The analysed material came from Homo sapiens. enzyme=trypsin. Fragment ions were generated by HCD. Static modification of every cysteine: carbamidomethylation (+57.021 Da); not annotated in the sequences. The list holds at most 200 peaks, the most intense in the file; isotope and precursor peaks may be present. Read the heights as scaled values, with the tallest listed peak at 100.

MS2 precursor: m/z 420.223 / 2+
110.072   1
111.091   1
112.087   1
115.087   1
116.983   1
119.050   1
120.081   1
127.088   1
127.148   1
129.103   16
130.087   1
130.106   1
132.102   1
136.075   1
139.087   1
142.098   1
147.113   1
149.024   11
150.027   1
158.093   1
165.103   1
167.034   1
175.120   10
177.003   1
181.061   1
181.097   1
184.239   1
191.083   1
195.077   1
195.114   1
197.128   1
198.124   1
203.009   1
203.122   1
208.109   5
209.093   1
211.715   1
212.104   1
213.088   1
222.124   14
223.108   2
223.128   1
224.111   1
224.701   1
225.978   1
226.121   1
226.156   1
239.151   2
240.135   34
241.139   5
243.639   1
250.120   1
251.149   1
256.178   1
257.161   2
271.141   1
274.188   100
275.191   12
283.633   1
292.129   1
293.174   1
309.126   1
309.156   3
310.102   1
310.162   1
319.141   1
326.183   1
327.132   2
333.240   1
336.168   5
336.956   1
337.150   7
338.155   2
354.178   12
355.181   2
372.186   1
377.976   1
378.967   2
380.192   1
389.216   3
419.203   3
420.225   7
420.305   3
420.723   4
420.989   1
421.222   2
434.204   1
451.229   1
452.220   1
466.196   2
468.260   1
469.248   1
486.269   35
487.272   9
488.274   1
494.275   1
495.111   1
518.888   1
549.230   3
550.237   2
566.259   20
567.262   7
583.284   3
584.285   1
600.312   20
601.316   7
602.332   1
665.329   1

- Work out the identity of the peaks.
  112.09 is imm. R-NH3 | 158.09 is y1-NH3 | 175.12 is y1 | 212.10 is int NP | 213.09 is int PD | 222.12 is b2-H2O | 223.11 is b2-NH3 | 223.13 is b2-H2O+i | 224.11 is b2-NH3+i | 226.12 is b4²⁺ | 240.14 is b2 | 241.14 is b2+i | 243.64 is y4²⁺ | 256.18 is y2-H2O | 257.16 is y2-NH3 | 274.19 is y2 | 275.19 is y2+i | 283.63 is b5²⁺ | 326.18 is a3 | 327.13 is int NPD | 336.17 is b3-H2O | 337.15 is b3-NH3 | 338.16 is b3-NH3+i | 354.18 is b3 | 355.18 is b3+i | 372.19 is y3-NH3 | 389.22 is y3 | 420.23 is parent²⁺ | 420.72 is parent²⁺+i | 421.22 is parent²⁺+2i | 434.20 is b4-NH3 | 451.23 is b4 | 468.26 is y4-H2O | 486.27 is y4 | 487.27 is y4+i | 488.27 is y4+2i | 549.23 is b5-NH3 | 550.24 is b5-NH3+i | 566.26 is b5 | 567.26 is b5+i | 583.28 is y5-NH3 | 584.29 is y5-NH3+i | 600.31 is y5 | 601.32 is y5+i | 665.33 is b6

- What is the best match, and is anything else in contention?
  [Gln->pyro-Glu]-QKNPDVR (99%)

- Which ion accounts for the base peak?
  m/z 274.188: y2, the last 2 residues (VR), charge 1+.

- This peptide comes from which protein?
  Ubiquitin carboxyl-terminal hydrolase 48 (USP48, Q86UV5), residues 200 to 206.